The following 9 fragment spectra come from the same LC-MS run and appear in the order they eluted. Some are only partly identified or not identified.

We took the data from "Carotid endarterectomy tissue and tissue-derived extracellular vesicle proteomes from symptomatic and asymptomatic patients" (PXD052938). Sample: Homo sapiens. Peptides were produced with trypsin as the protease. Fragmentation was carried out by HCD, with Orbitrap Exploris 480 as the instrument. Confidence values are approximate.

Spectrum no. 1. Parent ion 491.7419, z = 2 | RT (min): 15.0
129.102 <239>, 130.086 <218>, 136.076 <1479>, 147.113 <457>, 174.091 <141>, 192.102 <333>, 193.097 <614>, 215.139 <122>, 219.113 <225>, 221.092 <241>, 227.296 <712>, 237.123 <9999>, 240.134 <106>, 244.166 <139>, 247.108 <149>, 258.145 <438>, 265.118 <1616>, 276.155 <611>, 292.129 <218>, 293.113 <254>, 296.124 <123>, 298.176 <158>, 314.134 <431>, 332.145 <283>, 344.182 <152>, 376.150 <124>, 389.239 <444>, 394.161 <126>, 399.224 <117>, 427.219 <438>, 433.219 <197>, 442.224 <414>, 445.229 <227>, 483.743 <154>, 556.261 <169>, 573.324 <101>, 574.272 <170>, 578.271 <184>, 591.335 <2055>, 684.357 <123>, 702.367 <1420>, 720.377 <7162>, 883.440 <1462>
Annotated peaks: -
Rank 1: unknown

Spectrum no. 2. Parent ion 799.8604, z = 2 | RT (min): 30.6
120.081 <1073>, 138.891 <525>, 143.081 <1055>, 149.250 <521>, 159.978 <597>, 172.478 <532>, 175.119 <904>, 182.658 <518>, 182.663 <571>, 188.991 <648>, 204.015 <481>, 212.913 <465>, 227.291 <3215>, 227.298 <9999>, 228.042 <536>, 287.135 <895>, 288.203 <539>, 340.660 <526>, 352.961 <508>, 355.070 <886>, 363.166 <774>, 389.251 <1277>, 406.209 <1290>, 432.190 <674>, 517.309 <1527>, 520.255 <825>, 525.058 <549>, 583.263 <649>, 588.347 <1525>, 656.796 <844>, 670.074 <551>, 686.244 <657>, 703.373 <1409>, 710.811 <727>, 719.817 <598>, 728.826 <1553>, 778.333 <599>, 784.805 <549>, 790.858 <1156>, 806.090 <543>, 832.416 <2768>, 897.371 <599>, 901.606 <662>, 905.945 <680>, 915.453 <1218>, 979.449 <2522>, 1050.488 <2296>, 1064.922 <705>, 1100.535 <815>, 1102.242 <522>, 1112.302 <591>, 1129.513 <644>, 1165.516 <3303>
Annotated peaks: 175.119: y1+ +R, 288.203: y2+ +L, 389.251: y3+ +T, 517.309: y4+ +Q, 588.347: y5+ +A, 703.373: y6+ +D, 832.416: y7+ +E, 979.449: y8+ +M[Oxidation], 1050.488: y9+ +A, 1165.516: y10+ +N[Deamidated], 583.263: y10++, 656.796: y11++ +F, 728.826: y13++ +SG, 143.081: b2+ +AA, 287.135: b4+ +SG, 915.453: y8-CH4SO+, 719.817: y13-H2O++, 790.858: parent-H2O++, 363.166: ASGF internal, 120.081: F immonium
Rank 1: AASGFN[Deamidated]AM[Oxidation]EDAQTLR
Estimated confidence: near certain
Other contenders: none
Formula: C65H103N19O26S

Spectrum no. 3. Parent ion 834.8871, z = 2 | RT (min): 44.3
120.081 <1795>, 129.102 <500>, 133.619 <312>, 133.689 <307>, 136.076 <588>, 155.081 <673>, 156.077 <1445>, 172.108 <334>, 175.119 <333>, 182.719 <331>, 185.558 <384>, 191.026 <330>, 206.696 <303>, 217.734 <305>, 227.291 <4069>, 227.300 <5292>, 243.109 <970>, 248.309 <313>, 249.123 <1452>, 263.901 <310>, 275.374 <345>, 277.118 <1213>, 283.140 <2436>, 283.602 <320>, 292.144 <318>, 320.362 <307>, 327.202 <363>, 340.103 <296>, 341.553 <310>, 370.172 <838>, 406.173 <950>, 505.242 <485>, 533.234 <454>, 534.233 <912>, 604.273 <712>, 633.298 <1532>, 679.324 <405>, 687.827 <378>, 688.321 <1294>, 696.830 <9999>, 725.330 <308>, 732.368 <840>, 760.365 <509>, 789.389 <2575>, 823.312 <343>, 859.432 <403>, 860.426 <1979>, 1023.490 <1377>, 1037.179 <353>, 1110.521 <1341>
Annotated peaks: 156.077: y1+ +H, 243.109: y2+ +S, 406.173: y3+ +Y, 534.233: y4+ +Q, 633.298: y5+ +V, 732.368: y6+ +V, 789.389: y7+ +G, 860.426: y8+ +A, 1023.490: y9+ +Y, 1110.521: y10+ +S, 696.830: y13++ +PGQ, 277.118: b2+ +FE, 687.827: y13-H2O++, 688.321: y13-NH3++, 249.123: a2+, 155.081: PG internal, 283.140: PGQ internal, 327.202: VVQ internal, 370.172: PGQS internal, 533.234: PGQSY internal, 604.273: PGQSYA internal, 120.081: F immonium, 136.076: Y immonium
Rank 1: FEPGQSYAGVVQYSH
Estimated confidence: near certain
Other contenders: none
Formula: C76H105N19O24

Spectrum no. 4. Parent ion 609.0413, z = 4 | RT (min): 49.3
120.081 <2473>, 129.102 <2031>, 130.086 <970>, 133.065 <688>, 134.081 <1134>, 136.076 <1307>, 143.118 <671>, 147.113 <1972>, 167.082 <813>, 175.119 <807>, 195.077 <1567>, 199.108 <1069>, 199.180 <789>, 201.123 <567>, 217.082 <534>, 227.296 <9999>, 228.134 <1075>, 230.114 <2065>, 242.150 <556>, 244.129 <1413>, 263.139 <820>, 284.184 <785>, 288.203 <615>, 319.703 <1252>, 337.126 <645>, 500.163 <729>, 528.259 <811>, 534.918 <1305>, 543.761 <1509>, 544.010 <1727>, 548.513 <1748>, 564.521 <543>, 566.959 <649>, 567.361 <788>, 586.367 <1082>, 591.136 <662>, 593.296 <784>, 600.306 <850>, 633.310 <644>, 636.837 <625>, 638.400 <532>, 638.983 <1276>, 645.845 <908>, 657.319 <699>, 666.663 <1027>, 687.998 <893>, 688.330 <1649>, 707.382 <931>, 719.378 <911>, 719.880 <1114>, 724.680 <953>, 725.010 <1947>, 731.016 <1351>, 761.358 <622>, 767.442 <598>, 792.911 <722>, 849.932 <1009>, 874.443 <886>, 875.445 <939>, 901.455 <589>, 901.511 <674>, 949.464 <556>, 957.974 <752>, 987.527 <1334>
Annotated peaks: 147.113: y1+ +K, 567.361: y5+, 284.184: y5++, 638.400: y6+ +A, 319.703: y6++, 767.442: y7+ +E, 645.845: y12++, 719.378: y13++ +F, 792.911: y14++ +F, 849.932: y15++ +N, 566.959: y15+++, 957.974: y17++ +N[Deamidated]T, 638.983: y17+++, 687.998: y18+++ +M[Oxidation], 244.129: b3+ +SGV, 129.102: y1-H2O+, 130.086: y1-NH3+, 636.837: y12-H2O++, 949.464: y17-NH3++, 120.081: F immonium, 688.330: y18+++ isotope, 719.880: y13++ isotope
Rank 1: SGVQM[Oxidation]N[Deamidated]TNFFHESGLEAHVALK
Estimated confidence: very likely
Other contenders: SGVQM[Oxidation]NTN[Deamidated]FFHESGLEAHVALK (long shot); SGVQ[Deamidated]M[Oxidation]NTNFFHESGLEAHVALK (long shot)
Same sequence; the site is what is uncertain.
Formula: C106H161N29O35S

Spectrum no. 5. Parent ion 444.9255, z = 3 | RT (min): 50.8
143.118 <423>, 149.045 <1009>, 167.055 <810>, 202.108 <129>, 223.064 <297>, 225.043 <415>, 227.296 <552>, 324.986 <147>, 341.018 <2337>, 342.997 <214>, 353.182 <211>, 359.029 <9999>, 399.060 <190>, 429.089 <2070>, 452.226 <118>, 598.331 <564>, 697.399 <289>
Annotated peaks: 598.331: y6+, 697.399: y7+ +V, 143.118: a2+
Rank 1: GLE[Dehydrated]QLLVGGSHLK
Estimated confidence: long shot
Other contenders: none

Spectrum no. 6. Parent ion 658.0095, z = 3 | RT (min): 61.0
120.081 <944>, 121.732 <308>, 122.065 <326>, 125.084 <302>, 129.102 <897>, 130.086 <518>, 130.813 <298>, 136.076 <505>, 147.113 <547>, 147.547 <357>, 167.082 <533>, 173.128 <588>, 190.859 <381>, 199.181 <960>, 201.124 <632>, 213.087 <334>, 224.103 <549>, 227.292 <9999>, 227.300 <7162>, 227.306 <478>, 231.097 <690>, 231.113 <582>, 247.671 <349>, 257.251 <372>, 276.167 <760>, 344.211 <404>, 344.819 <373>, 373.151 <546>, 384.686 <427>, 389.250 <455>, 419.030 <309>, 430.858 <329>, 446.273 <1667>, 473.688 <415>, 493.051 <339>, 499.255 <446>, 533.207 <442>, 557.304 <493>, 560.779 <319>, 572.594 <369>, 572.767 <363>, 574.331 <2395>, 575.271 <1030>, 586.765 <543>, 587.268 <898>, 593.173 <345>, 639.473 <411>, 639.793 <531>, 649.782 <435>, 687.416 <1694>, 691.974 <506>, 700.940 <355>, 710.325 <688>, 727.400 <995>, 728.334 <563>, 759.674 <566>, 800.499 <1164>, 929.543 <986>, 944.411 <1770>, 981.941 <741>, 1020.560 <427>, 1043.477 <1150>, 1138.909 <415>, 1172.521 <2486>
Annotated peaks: 276.167: y2+ +TR, 389.250: y3+ +L, 446.273: y4+ +G, 574.331: y5+ +Q, 687.416: y6+ +I, 344.211: y6++, 800.499: y7+ +I, 929.543: y8+ +E, 944.411: b9+, 1043.477: b10+ +V, 1172.521: b11+ +E, 586.765: b11++, 557.304: y5-NH3+, 136.076: Y immonium
Rank 1: AGALHYSDEVEIIQGLTR
Estimated confidence: very likely
Other contenders: none
Formula: C86H138N24O29

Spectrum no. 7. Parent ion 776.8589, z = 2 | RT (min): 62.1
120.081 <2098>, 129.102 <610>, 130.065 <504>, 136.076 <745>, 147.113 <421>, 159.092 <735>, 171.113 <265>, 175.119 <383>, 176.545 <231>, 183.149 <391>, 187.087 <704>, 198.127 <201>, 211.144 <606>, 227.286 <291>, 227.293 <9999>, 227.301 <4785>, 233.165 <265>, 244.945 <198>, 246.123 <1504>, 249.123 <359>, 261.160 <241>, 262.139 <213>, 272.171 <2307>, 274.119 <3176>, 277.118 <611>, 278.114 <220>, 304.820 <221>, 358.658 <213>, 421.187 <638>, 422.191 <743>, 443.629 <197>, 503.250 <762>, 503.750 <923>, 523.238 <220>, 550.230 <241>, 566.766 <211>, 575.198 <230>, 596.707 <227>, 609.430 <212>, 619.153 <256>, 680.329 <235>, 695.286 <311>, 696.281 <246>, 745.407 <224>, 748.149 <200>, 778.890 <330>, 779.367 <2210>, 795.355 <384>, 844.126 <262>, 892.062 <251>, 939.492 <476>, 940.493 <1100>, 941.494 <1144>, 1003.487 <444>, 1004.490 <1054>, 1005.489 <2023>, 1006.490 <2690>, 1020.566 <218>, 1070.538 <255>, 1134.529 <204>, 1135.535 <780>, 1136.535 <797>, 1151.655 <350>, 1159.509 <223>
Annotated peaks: 175.119: y1+ +R, 1003.487: y8+, 566.766: y9++ +E, 274.119: b2+ +SW, 421.187: b3+ +F, 550.230: b4+ +E, 939.492: y8-CH4SO+, 246.123: a2+, 120.081: F immonium, 159.092: W immonium
Rank 1: SWFEPLVEDM[Oxidation]QR
Estimated confidence: long shot
Other contenders: none

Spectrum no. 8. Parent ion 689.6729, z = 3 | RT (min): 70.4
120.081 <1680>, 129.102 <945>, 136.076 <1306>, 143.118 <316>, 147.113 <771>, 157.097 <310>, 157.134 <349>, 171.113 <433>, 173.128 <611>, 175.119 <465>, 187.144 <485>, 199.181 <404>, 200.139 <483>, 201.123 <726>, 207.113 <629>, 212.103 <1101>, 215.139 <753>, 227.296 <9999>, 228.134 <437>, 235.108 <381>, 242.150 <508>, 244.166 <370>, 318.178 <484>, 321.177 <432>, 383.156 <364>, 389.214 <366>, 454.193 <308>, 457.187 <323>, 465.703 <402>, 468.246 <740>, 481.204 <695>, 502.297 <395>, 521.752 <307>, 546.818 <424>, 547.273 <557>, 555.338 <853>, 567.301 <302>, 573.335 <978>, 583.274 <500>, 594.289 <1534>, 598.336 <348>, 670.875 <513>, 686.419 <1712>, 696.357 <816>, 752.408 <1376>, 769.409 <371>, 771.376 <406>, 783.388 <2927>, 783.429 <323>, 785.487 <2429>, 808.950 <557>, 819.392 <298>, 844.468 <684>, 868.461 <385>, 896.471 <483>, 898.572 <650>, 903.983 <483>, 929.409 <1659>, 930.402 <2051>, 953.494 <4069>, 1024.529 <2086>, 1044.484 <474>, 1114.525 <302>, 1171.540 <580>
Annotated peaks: 147.113: y1+ +K, 321.177: y3+ +SS, 468.246: y4+ +F, 583.274: y5+ +D, 696.357: y6+ +L, 783.388: y7+ +S, 896.471: y8+ +L, 953.494: y9+ +G, 1024.529: y10+ +A, 930.402: b8+, 465.703: b8++, 1114.525: b10+ +IA, 1171.540: b11+ +G, 129.102: y1-H2O+, 457.187: b8-NH3++, 235.108: a2+, 242.150: IAG internal, 120.081: F immonium
Rank 1: FDHTNSLN[Deamidated]IAGLSLDFSSK
Estimated confidence: toss-up
Other contenders: FDHTN[Deamidated]SLNIAGLSLDFSSK (toss-up)
Same sequence; the site is what is uncertain.

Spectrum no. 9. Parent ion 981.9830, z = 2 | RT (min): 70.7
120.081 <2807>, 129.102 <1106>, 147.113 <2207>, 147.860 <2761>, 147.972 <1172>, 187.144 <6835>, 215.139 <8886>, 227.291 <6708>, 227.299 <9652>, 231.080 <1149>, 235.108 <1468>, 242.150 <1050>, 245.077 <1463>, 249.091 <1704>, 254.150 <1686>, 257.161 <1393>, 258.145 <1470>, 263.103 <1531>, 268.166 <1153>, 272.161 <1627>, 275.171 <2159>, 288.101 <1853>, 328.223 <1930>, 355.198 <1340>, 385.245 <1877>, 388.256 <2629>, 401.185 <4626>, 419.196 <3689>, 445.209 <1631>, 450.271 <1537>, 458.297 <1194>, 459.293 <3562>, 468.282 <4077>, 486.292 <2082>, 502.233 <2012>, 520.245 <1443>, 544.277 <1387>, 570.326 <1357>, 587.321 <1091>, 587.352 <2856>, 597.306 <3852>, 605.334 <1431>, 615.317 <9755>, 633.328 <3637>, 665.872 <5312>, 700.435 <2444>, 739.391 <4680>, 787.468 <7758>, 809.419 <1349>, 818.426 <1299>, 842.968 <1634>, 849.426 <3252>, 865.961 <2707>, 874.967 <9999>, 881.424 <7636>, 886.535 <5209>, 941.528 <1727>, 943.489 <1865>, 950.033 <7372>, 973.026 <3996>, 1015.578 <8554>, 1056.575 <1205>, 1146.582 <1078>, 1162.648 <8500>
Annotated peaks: 147.113: y1+ +K, 275.171: y3+ +GA, 459.293: y5+ +IA, 245.077: b2+ +DE, 129.102: y1-H2O+, 257.161: y3-H2O+, 258.145: y3-NH3+, 881.424: b7-H2O+, 120.081: F immonium
Rank 1: DERTFHIFYYMIAGAK at M+1
Estimated confidence: toss-up
Other contenders: none